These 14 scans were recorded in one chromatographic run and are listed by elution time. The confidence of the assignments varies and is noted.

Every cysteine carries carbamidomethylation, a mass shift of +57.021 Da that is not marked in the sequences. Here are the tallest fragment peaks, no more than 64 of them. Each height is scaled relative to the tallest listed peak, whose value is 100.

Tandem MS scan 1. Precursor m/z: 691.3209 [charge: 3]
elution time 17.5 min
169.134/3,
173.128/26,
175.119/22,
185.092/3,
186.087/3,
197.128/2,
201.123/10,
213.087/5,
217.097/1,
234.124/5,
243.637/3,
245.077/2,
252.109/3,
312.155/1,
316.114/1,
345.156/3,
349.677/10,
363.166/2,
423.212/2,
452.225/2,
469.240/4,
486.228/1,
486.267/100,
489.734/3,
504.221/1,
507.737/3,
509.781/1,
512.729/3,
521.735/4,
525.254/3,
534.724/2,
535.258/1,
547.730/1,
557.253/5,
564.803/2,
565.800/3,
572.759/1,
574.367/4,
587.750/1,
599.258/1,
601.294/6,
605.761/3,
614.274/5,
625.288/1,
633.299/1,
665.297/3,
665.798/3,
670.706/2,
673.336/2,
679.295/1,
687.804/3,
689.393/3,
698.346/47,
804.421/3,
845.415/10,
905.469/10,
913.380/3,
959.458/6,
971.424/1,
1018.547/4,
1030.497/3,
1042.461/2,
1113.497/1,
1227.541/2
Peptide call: TVNHM[+15.9949]KDEAANFPDPVDR
Estimated probability: 0.99
Could also be: none
Explained peaks: 169.134 (internal PV-CO), 173.128 (a2+), 175.119 (y1+), 185.092 (internal PD-CO), 186.087 (internal AN), 197.128 (internal PV), 201.123 (b2+), 213.087 (internal PD), 243.637 (y4++), 245.077 (internal DE), 252.109 (internal NH), 312.155 (internal DPV), 316.114 (internal DEA), 349.677 (y6++), 423.212 (y7++), 452.225 (b4+), 469.240 (y4-NH3+), 486.267 (y4+), 512.729 (b9-H2O++), 521.735 (b9++), 557.253 (b10++), 599.258 (b5+), 601.294 (y5+), 605.761 (b11-NH3++), 614.274 (b11++), 679.295 (b12-NH3++), 687.804 (b12++), 698.346 (y6+), 845.415 (y7+), 959.458 (y8+), 971.424 (b8+), 1030.497 (y9+), 1042.461 (b9+), 1113.497 (b10+), 1227.541 (b11+)

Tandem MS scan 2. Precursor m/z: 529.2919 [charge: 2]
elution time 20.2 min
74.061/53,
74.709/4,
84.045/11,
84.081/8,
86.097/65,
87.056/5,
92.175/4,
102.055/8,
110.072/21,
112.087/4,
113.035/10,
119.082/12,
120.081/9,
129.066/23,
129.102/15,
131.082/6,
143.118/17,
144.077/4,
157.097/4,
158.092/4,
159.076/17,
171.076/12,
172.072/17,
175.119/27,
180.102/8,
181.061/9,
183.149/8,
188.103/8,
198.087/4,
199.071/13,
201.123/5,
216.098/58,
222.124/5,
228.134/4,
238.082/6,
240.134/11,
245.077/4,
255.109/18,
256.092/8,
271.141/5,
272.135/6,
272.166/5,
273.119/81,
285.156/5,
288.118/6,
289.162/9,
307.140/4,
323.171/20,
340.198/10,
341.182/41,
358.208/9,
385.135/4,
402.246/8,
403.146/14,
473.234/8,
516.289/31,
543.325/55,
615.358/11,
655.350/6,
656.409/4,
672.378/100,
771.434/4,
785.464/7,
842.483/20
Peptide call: TNGIGVNLNR
Estimated probability: 0.99
Could also be: none
Explained peaks: 74.061 (a1+), 86.097 (immonium L/I), 87.056 (immonium N), 112.087 (immonium R-NH3), 129.102 (internal GV-CO), 144.077 (internal NG-CO), 157.097 (internal GV), 158.092 (y1-NH3+), 172.072 (internal NG), 175.119 (y1+), 188.103 (a2+), 198.087 (b2-H2O+), 199.071 (b2-NH3+), 216.098 (b2+), 228.134 (internal NL), 255.109 (b3-H2O+), 256.092 (b3-NH3+), 271.141 (internal GVN), 272.135 (y2-NH3+), 273.119 (b3+), 285.156 (internal NGI), 289.162 (y2+), 402.246 (y3+), 516.289 (y4+), 615.358 (y5+), 655.350 (y6-NH3+), 672.378 (y6+), 785.464 (y7+), 842.483 (y8+)
Probable co-eluting peptide: TGEDIPISAR, charge 2, m/z 529.78; its peaks: 159.076 (b2+), 288.118 (b3+), 403.146 (b4+), 543.325 (y5+), 656.409 (y6+), 771.434 (y7+)

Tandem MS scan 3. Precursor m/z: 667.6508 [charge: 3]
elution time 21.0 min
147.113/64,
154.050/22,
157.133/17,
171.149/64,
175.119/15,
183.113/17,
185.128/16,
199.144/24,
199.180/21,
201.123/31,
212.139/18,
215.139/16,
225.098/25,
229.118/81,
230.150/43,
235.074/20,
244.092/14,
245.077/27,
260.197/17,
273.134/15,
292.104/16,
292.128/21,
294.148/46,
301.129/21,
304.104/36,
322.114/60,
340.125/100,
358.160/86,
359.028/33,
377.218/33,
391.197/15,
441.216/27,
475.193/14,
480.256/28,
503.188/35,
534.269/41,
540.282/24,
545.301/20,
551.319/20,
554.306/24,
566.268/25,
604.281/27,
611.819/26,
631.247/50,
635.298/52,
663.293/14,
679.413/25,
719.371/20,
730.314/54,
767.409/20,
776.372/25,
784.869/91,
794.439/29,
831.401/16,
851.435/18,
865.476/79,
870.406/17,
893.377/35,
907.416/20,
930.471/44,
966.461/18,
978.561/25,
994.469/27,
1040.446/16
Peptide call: VVSM[+15.9949]PATDAFDKQDAAYR
Estimated probability: 0.90
Could also be: none
Explained peaks: 171.149 (a2+), 175.119 (y1+), 199.144 (b2+), 480.256 (y4+), 784.869 (y14++), 851.435 (y7+), 870.406 (b9-H2O+), 966.461 (y8+)
Probable co-eluting peptide: DSHYQVYFM[+15.9949]K, charge 2, m/z 667.30; its peaks: 147.113 (y1+), 294.148 (y2+), 340.125 (b3+), 441.216 (y3+), 503.188 (b4+), 604.281 (y4+), 631.247 (b5+), 730.314 (b6+), 831.401 (y6+), 893.377 (b7+), 994.469 (y7+), 1040.446 (b8+)

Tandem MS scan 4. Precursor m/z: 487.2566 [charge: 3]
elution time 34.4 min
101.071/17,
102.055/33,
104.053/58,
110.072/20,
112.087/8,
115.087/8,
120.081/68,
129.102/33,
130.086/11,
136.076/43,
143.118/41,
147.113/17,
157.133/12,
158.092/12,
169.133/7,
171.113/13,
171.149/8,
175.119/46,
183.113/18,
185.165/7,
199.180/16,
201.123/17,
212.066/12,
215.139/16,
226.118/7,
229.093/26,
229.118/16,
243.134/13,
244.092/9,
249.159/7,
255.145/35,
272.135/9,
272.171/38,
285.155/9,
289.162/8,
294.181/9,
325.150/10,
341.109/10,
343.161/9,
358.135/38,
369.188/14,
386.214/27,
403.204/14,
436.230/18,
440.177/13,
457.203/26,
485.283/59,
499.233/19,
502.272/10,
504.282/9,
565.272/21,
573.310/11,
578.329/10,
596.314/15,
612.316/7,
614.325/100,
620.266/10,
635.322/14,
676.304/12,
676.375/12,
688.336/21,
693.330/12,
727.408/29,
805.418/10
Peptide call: NNEVYLIEVNPR
Estimated probability: 0.99
Could also be: none
Explained peaks: 102.055 (immonium E), 112.087 (immonium R-NH3), 136.076 (immonium Y), 158.092 (y1-NH3+), 175.119 (y1+), 201.123 (internal EV-CO), 212.066 (b2-NH3+), 215.139 (internal IE-CO), 229.093 (b2+), 229.118 (internal EV), 243.134 (internal IE), 244.092 (internal NE), 255.145 (y2-NH3+), 272.171 (y2+), 325.150 (internal NEV-H2O), 341.109 (b3-NH3+), 343.161 (internal NEV), 358.135 (b3+), 369.188 (y3-NH3+), 386.214 (y3+), 440.177 (b4-NH3+), 457.203 (b4+), 485.283 (y4+), 596.314 (y5-H2O+), 614.325 (y5+), 620.266 (b5+), 727.408 (y6+)
Probable co-eluting peptide: KLDFMMQEFNR, charge 3, m/z 486.90; its peaks: 289.162 (y2+), 436.230 (y3+), 504.282 (b4+), 565.272 (y4+), 635.322 (b5+), 693.330 (y5+)

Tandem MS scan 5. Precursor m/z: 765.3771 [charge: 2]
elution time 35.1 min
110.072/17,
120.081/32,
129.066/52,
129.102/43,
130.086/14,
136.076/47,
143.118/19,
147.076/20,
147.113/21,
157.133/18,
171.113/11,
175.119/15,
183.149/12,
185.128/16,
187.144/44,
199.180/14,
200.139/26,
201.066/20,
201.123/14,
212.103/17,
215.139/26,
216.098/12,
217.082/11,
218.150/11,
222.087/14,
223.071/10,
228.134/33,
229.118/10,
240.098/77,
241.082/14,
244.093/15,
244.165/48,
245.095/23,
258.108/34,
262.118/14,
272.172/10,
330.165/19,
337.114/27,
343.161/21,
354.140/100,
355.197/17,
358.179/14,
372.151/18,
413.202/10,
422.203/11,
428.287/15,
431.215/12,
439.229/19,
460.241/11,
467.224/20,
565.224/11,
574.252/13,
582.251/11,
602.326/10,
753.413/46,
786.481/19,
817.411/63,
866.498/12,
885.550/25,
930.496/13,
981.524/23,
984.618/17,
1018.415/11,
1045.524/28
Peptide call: EQNLDLPM[+15.9949]LSEPK
Estimated probability: 0.99
Could also be: none
Explained peaks: 129.102 (y1-H2O+), 130.086 (y1-NH3+), 147.113 (y1+), 240.098 (b2-H2O+), 241.082 (b2-NH3+), 244.165 (y2+), 258.108 (b2+), 330.165 (internal LSE), 343.161 (internal NLD), 354.140 (b3-H2O+), 355.197 (y3-H2O+), 358.179 (internal LPM[+15.9949]), 372.151 (b3+), 460.241 (y4+), 467.224 (b4-H2O+), 574.252 (internal PM[+15.9949]LSE), 582.251 (b5-H2O+), 753.413 (y7-CH4SO+), 817.411 (y7+), 866.498 (y8-CH4SO+), 930.496 (y8+), 981.524 (y9-CH4SO+), 1045.524 (y9+)

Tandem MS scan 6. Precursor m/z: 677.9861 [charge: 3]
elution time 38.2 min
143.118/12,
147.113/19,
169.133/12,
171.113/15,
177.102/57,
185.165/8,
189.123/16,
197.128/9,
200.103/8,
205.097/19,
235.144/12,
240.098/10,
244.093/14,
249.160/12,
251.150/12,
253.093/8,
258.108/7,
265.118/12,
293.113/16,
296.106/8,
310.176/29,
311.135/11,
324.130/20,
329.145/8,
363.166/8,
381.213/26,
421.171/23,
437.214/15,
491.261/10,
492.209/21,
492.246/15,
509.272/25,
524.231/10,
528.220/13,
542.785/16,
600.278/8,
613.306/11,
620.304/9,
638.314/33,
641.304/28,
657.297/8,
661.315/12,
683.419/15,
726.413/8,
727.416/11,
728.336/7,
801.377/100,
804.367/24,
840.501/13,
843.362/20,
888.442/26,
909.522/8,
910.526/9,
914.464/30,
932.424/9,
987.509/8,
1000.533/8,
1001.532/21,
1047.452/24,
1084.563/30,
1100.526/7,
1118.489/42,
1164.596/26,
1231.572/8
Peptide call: GFADHLYQDAIYEQAYK
Estimated probability: 0.99
Could also be: none
Explained peaks: 147.113 (y1+), 177.102 (a2+), 200.103 (internal QA), 205.097 (b2+), 240.098 (internal EQ-H2O), 244.093 (internal QD), 251.150 (internal HL), 253.093 (internal DH), 258.108 (internal EQ), 265.118 (internal YE-CO), 293.113 (internal YE), 310.176 (y2+), 311.135 (internal EQA-H2O), 324.130 (internal ADH), 329.145 (internal EQA), 363.166 (internal QAY), 381.213 (y3+), 421.171 (internal YEQ), 437.214 (internal ADHL), 491.261 (y4-H2O+), 492.209 (internal YEQA), 492.246 (y4-NH3+), 509.272 (y4+), 524.231 (b9++), 528.220 (b5+), 613.306 (a6+), 620.304 (y5-H2O+), 638.314 (y5+), 641.304 (b6+), 801.377 (y6+), 804.367 (b7+), 914.464 (y7+), 932.424 (b8+), 1047.452 (b9+), 1100.526 (y9+), 1118.489 (b10+), 1231.572 (b11+)
Probable co-eluting peptide: GITPVNIEDELR, charge 2, m/z 678.36; its peaks: 171.113 (b2+), 661.315 (y5+), 888.442 (y7+), 987.509 (y8+), 1084.563 (y9+)

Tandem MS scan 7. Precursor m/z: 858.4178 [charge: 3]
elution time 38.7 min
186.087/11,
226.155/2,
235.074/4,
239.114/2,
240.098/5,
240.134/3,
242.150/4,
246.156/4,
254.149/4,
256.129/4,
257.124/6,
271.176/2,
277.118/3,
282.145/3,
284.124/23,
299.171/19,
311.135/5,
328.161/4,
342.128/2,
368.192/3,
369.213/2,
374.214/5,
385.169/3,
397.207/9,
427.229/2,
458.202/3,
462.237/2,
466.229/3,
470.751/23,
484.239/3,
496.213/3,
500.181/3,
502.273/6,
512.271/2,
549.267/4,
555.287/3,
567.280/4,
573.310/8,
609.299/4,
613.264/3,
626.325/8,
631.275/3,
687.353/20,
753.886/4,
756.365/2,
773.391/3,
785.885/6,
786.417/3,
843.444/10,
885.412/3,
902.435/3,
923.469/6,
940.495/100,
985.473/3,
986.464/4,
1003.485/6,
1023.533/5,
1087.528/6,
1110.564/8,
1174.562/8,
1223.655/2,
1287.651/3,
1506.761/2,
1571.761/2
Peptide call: NAIQQAFETPGELSM[+15.9949]PGVNAQQAR
Estimated probability: 0.99
Could also be: none
Explained peaks: 186.087 (b2+), 235.074 (internal SM[+15.9949]), 242.150 (internal IQ), 246.156 (y2+), 254.149 (internal PGV), 256.129 (internal TPG), 257.124 (internal QQ), 271.176 (a3+), 277.118 (internal FE), 282.145 (b3-NH3+), 284.124 (internal PGE), 299.171 (b3+), 328.161 (internal QQA), 368.192 (internal PGVN), 374.214 (y3+), 385.169 (internal ETPG), 397.207 (internal PGEL), 427.229 (b4+), 462.237 (y9-NH3++), 470.751 (y9++), 484.239 (internal PGELS), 502.273 (y4+), 555.287 (b5+), 573.310 (y5+), 609.299 (b6-NH3+), 626.325 (b6+), 631.275 (internal PGELSM[+15.9949]), 687.353 (y6+), 753.886 (y15-CH4SO++), 756.365 (b7-NH3+), 773.391 (b7+), 785.885 (y15++), 786.417 (y7+), 843.444 (y8+), 885.412 (b8-NH3+), 902.435 (b8+), 923.469 (y9-NH3+), 940.495 (y9+), 985.473 (b9-H2O+), 986.464 (b9-NH3+), 1003.485 (b9+), 1023.533 (y10-CH4SO+), 1087.528 (y10+), 1110.564 (y11-CH4SO+), 1174.562 (y11+), 1223.655 (y12-CH4SO+), 1287.651 (y12+), 1506.761 (y15-CH4SO+)

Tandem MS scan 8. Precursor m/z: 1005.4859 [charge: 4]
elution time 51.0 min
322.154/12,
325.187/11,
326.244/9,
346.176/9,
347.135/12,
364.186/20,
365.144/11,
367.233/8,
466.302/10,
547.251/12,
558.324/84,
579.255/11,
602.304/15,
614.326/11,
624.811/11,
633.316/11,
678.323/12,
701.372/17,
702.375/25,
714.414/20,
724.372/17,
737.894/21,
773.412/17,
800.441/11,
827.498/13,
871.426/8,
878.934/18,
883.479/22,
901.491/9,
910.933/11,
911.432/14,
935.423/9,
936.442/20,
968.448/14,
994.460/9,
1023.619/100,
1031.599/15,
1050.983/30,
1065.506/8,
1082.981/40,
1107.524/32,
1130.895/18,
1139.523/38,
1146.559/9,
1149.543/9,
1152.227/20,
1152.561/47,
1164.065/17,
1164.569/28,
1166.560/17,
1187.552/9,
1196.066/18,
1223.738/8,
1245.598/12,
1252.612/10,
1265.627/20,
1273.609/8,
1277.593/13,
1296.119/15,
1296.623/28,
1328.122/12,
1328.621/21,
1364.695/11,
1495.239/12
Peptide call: SIYSNPPAHGAAVVTYILNDDALRTEWEQEVQEM[+15.9949]R
Estimated probability: 0.90
Could also be: none
Explained peaks: 322.154 (y2+), 346.176 (b3-H2O+), 347.135 (internal YSN-H2O), 364.186 (b3+), 365.144 (internal YSN), 547.251 (b5-H2O+), 579.255 (y4+), 614.326 (y5-CH4SO+), 633.316 (b13++), 678.323 (y5+), 724.372 (b15-H2O++), 871.426 (y7-CH4SO+), 878.934 (y14-CH4SO++), 910.933 (y14++), 911.432 (y14++ iso1), 935.423 (y7+), 936.442 (y15-CH4SO++), 968.448 (y15++), 1050.983 (y17-CH4SO++), 1082.981 (y17++), 1107.524 (y18-CH4SO++), 1139.523 (y18++), 1152.227 (y30+++), 1152.561 (y30+++ iso1), 1164.065 (y19-CH4SO++), 1164.569 (y19-CH4SO++ iso1), 1166.560 (b12+), 1187.552 (y19-NH3++), 1196.066 (y19++), 1245.598 (y20-CH4SO++), 1265.627 (b13+), 1273.609 (y33+++), 1277.593 (y20++), 1296.119 (y21-CH4SO++), 1296.623 (y21-CH4SO++ iso1), 1328.122 (y21++), 1328.621 (y21++ iso1), 1364.695 (b14+)

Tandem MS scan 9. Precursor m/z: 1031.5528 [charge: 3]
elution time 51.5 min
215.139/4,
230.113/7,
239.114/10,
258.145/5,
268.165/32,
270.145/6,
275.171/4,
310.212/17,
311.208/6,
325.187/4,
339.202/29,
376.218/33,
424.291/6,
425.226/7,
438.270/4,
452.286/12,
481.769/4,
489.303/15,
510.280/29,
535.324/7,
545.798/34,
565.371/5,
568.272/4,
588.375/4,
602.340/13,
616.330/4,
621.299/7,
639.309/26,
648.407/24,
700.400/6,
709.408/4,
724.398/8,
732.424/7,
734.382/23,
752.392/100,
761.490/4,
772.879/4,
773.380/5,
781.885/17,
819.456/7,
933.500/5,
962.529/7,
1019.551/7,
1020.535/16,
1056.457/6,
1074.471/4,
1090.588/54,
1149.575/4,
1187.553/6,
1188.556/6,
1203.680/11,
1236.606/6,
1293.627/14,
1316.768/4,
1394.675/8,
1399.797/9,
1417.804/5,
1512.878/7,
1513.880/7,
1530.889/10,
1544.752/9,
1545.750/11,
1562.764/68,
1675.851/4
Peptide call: HTVTEAIPLGAILTLPATGSESNSGSVITQK
Estimated probability: 0.99
Could also be: none
Explained peaks: 215.139 (internal LT), 230.113 (internal TQ), 239.114 (b2+), 258.145 (y2-NH3+), 268.165 (internal PLG), 270.145 (internal PAT), 275.171 (y2+), 339.202 (internal PLGA), 376.218 (y3+), 425.226 (b8++), 452.286 (internal PLGAI), 481.769 (b9++), 489.303 (y4+), 510.280 (b10++), 545.798 (b11++), 565.371 (internal PLGAIL), 568.272 (b5+), 588.375 (y5+), 602.340 (b12++), 621.299 (b6-H2O+), 639.309 (b6+), 700.400 (b14-H2O++), 709.408 (b14++), 724.398 (a7+), 732.424 (y7+), 734.382 (b7-H2O+), 752.392 (b7+), 772.879 (y16-H2O++), 773.380 (y16-NH3++), 781.885 (y16++), 819.456 (y8+), 933.500 (y9+), 962.529 (b9+), 1019.551 (b10+), 1020.535 (y10+), 1090.588 (b11+), 1149.575 (y11+), 1203.680 (b12+), 1236.606 (y12+), 1293.627 (y13+), 1316.768 (b13+), 1394.675 (y14+), 1399.797 (b14-H2O+), 1417.804 (b14+), 1512.878 (b15-H2O+), 1513.880 (b15-H2O+ iso1), 1530.889 (b15+), 1544.752 (y16-H2O+), 1545.750 (y16-NH3+), 1562.764 (y16+), 1675.851 (y17+)

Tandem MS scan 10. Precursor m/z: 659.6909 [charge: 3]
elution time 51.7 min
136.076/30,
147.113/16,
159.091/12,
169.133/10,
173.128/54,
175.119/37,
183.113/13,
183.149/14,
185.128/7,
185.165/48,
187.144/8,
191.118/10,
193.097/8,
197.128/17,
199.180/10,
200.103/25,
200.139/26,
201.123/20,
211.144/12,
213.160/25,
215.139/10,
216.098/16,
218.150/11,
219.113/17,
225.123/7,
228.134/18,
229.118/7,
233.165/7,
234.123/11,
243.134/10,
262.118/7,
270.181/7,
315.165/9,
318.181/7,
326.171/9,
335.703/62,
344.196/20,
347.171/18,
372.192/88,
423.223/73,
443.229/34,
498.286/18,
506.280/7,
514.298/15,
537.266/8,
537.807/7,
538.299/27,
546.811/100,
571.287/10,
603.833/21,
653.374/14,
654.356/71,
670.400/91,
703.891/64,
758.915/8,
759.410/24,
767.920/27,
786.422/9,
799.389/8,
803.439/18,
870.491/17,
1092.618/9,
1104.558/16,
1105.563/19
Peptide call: [-17.0265]-QLFAQVTNPPIDPIRER
Estimated probability: 0.99
Could also be: none
Explained peaks: 173.128 (internal VT-CO), 175.119 (y1+), 183.113 (internal VT-H2O), 183.149 (internal PI-CO), 191.118 (internal FA-CO), 197.128 (a2+), 200.103 (internal AQ), 200.139 (internal QV-CO), 201.123 (internal VT), 211.144 (internal PI), 216.098 (internal TN), 219.113 (internal FA), 225.123 (b2+), 228.134 (internal QV), 229.118 (internal ID), 315.165 (internal VTN), 326.171 (internal PID), 335.703 (y5++), 344.196 (a3+), 347.171 (internal FAQ), 372.192 (b3+), 423.223 (internal PPID), 443.229 (b4+), 498.286 (y8++), 537.807 (y9-H2O++), 538.299 (y9-NH3++), 546.811 (y9++), 571.287 (b5+), 603.833 (y10++), 653.374 (y5-NH3+), 654.356 (y11++), 670.400 (y5+), 703.891 (y12++), 758.915 (y13-H2O++), 759.410 (y13-NH3++), 767.920 (y13++), 803.439 (y14++), 1092.618 (y9+)

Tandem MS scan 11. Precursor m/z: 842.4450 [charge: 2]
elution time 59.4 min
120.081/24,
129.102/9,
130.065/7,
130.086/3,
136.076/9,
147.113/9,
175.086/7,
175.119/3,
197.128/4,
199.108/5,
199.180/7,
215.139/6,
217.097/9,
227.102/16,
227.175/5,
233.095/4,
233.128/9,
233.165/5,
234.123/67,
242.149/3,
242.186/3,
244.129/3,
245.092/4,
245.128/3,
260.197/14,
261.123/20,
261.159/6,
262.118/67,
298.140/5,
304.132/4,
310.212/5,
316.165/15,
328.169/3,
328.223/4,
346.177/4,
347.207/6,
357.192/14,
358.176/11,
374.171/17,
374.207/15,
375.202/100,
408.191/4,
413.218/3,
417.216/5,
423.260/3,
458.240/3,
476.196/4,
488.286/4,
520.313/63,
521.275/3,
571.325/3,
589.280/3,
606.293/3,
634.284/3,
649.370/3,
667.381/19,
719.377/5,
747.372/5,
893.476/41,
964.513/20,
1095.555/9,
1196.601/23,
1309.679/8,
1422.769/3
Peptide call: NERQNQNAKIIAER
Estimated probability: 0.60
Could also be: something unlisted - 0.40
Explained peaks: 175.119 (y1+), 357.192 (y3-H2O+), 358.176 (y3-NH3+), 375.202 (y3+), 488.286 (y4+), 1196.601 (b10+), 1309.679 (b11+), 1422.769 (y12-H2O+)

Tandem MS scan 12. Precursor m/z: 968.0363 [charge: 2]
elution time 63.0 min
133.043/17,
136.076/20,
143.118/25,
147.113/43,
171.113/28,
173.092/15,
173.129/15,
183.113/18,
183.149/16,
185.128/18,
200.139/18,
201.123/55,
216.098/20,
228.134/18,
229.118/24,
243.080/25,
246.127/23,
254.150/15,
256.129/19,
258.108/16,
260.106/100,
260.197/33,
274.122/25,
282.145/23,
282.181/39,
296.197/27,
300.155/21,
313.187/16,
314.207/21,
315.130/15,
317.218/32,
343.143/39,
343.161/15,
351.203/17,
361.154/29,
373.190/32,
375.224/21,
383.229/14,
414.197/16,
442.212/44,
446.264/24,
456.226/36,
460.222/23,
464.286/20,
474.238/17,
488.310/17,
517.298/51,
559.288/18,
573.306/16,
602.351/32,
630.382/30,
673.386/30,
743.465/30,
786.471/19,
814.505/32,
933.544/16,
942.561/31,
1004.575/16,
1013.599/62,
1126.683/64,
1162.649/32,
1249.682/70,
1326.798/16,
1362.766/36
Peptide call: VCLSLISGTAFLANIDIK
Estimated probability: 0.99
Could also be: none
Explained peaks: 133.043 (immonium C(cam)), 147.113 (y1+), 260.106 (b2+), 260.197 (y2+), 296.197 (internal LSL-H2O), 314.207 (internal LSL), 343.143 (internal CLS-H2O), 343.161 (internal NID), 361.154 (internal CLS), 373.190 (b3+), 375.224 (y3+), 414.197 (internal ANID), 442.212 (b4-H2O+), 460.222 (b4+), 474.238 (internal CLSL), 488.310 (y4+), 573.306 (b5+), 602.351 (y5+), 673.386 (y6+), 786.471 (y7+), 933.544 (y8+), 1004.575 (y9+), 1162.649 (y11+), 1249.682 (y12+), 1362.766 (y13+)

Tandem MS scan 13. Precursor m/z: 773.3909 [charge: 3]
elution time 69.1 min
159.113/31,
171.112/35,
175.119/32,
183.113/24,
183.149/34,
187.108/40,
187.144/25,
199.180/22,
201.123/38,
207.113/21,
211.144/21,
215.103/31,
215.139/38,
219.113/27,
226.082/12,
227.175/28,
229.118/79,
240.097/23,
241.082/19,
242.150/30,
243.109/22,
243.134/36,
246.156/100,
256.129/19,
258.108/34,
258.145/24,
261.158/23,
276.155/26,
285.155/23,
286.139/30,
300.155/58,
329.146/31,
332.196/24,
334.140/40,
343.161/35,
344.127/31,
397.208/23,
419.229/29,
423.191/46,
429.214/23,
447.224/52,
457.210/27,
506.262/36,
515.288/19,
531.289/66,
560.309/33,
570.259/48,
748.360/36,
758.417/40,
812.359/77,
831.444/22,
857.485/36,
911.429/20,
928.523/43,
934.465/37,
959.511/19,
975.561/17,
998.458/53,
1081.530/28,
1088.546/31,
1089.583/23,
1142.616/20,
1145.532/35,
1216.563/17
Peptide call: ELATANFNESVDVAVNLGIDAR
Estimated probability: 0.90
Could also be: none
Explained peaks: 175.119 (y1+), 215.139 (a2+), 243.134 (b2+), 246.156 (y2+), 285.155 (internal AVN), 286.139 (internal DVA), 300.155 (internal IDA), 397.208 (b4-H2O+), 531.289 (y5+), 758.417 (y7+), 857.485 (y8+), 928.523 (y9+), 1142.616 (y11+)

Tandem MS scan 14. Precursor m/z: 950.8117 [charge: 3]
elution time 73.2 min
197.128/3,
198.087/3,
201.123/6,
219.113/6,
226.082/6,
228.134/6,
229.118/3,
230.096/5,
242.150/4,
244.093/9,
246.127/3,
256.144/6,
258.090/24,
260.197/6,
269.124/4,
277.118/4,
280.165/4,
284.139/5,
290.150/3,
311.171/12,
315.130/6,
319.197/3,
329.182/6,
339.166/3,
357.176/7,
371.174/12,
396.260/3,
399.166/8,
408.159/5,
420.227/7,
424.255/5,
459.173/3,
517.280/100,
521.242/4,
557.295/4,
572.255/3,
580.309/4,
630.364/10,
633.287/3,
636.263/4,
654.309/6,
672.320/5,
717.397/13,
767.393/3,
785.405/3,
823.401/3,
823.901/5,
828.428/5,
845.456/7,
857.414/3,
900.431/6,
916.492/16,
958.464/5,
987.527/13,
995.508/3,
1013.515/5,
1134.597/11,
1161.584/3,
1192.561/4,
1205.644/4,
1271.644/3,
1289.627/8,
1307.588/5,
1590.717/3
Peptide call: AGLSIDDIDLFELNEAFAAQSLPCIK
Estimated probability: 0.99
Could also be: none
Explained peaks: 201.123 (internal LS), 219.113 (internal AF), 226.082 (internal NE-H2O), 228.134 (internal LN), 229.118 (internal ID), 230.096 (internal PC-CO), 242.150 (b3+), 244.093 (internal NE), 258.090 (internal PC), 260.197 (y2+), 277.118 (internal FE), 290.150 (internal AFA), 311.171 (b4-H2O+), 315.130 (internal NEA), 329.182 (b4+), 339.166 (internal ELN-H2O), 357.176 (internal ELN), 371.174 (internal LPC), 420.227 (y3+), 424.255 (b5-H2O+), 459.173 (internal DDID), 517.280 (y4+), 557.295 (b6+), 630.364 (y5+), 654.309 (b7-H2O+), 672.320 (b7+), 717.397 (y6+), 767.393 (b8-H2O+), 785.405 (b8+), 828.428 (y7-NH3+), 845.456 (y7+), 900.431 (b9+), 916.492 (y8+), 987.527 (y9+), 995.508 (b10-H2O+), 1013.515 (b10+), 1134.597 (y10+), 1205.644 (y11+), 1289.627 (b12+)

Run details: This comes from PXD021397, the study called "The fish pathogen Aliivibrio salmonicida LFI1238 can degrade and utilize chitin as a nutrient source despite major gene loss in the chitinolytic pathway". Species: Aliivibrio salmonicida LFI1238. The sample: strain: LFI1238; medium: minimal medium with 1% beta-chitin as sole carbon source; time: mid-exponential phase. For digestion, trypsin was used. Fragment spectra were generated by HCD and measured on Q Exactive.